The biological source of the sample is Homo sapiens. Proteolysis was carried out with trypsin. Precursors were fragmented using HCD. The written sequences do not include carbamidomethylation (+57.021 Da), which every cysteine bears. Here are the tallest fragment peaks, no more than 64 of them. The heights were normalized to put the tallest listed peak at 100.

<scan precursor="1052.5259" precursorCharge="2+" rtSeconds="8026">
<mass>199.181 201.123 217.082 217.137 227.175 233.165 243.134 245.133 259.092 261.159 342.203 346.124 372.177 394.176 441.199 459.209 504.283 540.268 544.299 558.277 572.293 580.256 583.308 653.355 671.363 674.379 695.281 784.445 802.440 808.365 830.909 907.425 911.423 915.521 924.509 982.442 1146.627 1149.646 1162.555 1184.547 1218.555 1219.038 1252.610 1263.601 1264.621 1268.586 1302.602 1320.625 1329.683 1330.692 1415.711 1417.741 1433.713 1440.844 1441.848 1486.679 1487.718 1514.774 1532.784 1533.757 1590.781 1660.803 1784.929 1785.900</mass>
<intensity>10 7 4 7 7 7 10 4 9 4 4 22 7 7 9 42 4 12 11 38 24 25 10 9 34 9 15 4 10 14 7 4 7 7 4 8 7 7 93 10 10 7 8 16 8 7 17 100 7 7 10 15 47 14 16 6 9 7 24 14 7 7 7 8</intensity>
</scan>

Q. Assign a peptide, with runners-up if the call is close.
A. ISEQ(+0.98)IVIGTPGTVLDWCSK (0.90)

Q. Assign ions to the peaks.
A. 201.123 (b2), 217.082 (internal-SE), 243.134 (internal-Q(+0.98)I), 259.092 (internal-EQ(+0.98)), 342.203 (internal-Q(+0.98)IV), 346.124 (internal-SEQ(+0.98)), 372.177 (internal-EQ(+0.98)I), 394.176 (y3), 441.199 (b4-H2O), 459.209 (b4), 544.299 (a5), 572.293 (b5), 580.256 (y4), 583.308 (internal-PGTVLD), 653.355 (b6-H2O), 671.363 (b6), 695.281 (y5), 784.445 (b7), 808.365 (y6), 907.425 (y7), 924.509 (b9-H2O), 1162.555 (y10), 1263.601 (y11), 1302.602 (y12-H2O), 1320.625 (y12), 1415.711 (y13-H2O), 1433.713 (y13), 1514.774 (y14-H2O), 1532.784 (y14)

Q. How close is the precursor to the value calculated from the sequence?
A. Error -8.8 ppm vs. calculated m/z 1052.5352.